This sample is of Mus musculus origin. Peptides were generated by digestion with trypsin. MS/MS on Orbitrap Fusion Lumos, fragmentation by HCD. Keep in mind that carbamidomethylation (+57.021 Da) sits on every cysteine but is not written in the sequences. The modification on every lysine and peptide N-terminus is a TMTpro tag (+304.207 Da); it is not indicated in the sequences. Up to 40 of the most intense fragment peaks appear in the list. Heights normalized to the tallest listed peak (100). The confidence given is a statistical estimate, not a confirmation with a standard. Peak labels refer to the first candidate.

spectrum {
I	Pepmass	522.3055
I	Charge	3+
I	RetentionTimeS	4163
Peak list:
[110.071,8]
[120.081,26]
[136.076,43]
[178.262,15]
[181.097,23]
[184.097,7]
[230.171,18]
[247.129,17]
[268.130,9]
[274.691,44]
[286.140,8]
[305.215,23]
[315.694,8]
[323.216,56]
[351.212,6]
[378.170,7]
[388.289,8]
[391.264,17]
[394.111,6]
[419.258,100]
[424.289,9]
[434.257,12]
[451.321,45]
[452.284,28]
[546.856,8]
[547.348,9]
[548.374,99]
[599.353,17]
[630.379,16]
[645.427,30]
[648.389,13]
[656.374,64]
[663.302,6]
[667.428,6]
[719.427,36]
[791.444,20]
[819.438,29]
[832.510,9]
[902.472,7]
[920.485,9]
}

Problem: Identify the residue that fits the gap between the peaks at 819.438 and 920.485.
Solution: The gap equals 101.047 and corresponds to threonine (T), which has a residue mass of 101.048.

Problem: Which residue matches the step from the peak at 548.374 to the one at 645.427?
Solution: The observed gap, 97.053, agrees with the residue mass of proline (P), 97.053.

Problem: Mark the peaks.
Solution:
451.321,y1 +K
548.374,y2 +P
274.691,y2++
645.427,y3 +P
323.216,y3++
452.284,b1 +F
599.353,b2 +F
656.374,b3 +G
819.438,b4 +Y
920.485,b5 +T
902.472,b5-H2O
424.289,a1
791.444,a4
120.081,immonium F
136.076,immonium Y
305.215,intact tag

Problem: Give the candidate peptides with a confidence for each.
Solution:
1) FFGYTPPK	firm

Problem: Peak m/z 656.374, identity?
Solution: The ion b3 gives the peak at m/z 656.374; it corresponds to the first 3 residues (FFG), charge 1+.

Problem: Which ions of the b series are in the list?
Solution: b1, b2, b3, b4 and b5.

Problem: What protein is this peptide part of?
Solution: Histidine-rich glycoprotein (Hrg, Q9ESB3), residues 518 to 525.